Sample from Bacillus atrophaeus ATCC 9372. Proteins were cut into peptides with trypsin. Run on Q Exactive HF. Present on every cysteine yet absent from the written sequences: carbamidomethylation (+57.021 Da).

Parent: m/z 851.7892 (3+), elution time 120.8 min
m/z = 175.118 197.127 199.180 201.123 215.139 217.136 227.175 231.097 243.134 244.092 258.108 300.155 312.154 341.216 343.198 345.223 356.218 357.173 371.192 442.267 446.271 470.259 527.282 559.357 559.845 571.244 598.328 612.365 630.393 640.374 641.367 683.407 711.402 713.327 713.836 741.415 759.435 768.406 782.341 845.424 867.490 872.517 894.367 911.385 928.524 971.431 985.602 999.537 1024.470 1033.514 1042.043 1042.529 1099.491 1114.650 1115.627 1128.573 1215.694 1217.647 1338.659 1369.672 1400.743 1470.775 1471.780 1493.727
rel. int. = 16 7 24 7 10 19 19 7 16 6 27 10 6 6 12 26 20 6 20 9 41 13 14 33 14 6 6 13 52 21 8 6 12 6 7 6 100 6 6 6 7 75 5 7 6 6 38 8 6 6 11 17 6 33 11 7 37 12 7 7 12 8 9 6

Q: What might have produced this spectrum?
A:
1. AGEIVGIAGVDGNGQTELIEAITGLR [99%]

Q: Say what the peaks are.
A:
175.118: y1
197.127: int. IT-H2O
199.180: int. LI-CO
215.139: int. IT
227.175: int. LI
231.097: int. TE
243.134: int. EI
258.108: b3
300.155: int. GEI
341.216: int. VGIA
343.198: a4
345.223: y3
356.218: int. ELI
371.192: b4
442.267: a5
446.271: y4
470.259: b5
527.282: b6
559.357: y5
630.393: y6
683.407: a8
711.402: b8
759.435: y7
867.490: b10
872.517: y8
985.602: y9
1114.650: y10
1215.694: y11
1338.659: b15

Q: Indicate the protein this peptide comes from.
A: Carbohydrate ABC transporter (ATP-binding protein) (BATR1942_13625, A0ABN3ZH58), residues 282 to 307.

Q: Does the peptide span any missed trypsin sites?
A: No site was missed.

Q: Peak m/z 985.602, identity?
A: Assignment for m/z 985.602: y9, i.e. the last 9 residues (LIEAITGLR), charge 1+.